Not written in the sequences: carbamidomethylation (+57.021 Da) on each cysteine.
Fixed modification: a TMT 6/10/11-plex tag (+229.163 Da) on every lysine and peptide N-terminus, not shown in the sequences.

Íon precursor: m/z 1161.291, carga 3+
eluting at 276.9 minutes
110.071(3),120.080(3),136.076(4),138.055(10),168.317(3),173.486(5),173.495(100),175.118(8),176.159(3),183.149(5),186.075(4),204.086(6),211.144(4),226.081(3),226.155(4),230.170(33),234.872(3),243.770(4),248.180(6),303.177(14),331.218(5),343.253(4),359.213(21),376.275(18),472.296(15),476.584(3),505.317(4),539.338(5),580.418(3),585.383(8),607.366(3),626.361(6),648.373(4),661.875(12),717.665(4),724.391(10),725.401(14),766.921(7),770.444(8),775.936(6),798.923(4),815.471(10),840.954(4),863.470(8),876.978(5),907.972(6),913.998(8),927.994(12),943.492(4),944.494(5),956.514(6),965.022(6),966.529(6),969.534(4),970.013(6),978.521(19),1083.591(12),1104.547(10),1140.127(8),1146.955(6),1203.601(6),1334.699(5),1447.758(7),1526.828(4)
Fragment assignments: 175.118 = y1, 303.177 = y2, 1104.547 = y10, 1203.601 = y11, 1526.828 = y14, 943.492 = y17++, 359.213 = b1, 472.296 = b2, 585.383 = b3, 815.471 = b5, 770.444 = b9++, 863.470 = b11++, 927.994 = b12++, 978.521 = b13++, 1083.591 = b15++, 1140.127 = b16++, 970.013 = b13-NH3++, 331.218 = a1, 120.080 = Imm-F, 136.076 = Imm-Y, 230.170 = tag ion
Proposed sequence: ELLTEFGYKGEETPIIVGSALCALEQR (very high, 99%)
Modifications: only the fixed ones | Elemental formula: C150[13C]8H255N35[15N]2O48S | Calculated mass: 3480.8580 Da | Intensity explained: 39% | Bonds covered: 14 of 26 | Precursor neutral mass: 3480.851 Da

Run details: Sample organism: Sus scrofa domesticus. Experimental condition: strain: Large White; material: myocardial tissue. Protease for the digest: trypsin. How were the spectra acquired? On Orbitrap Fusion, using HCD.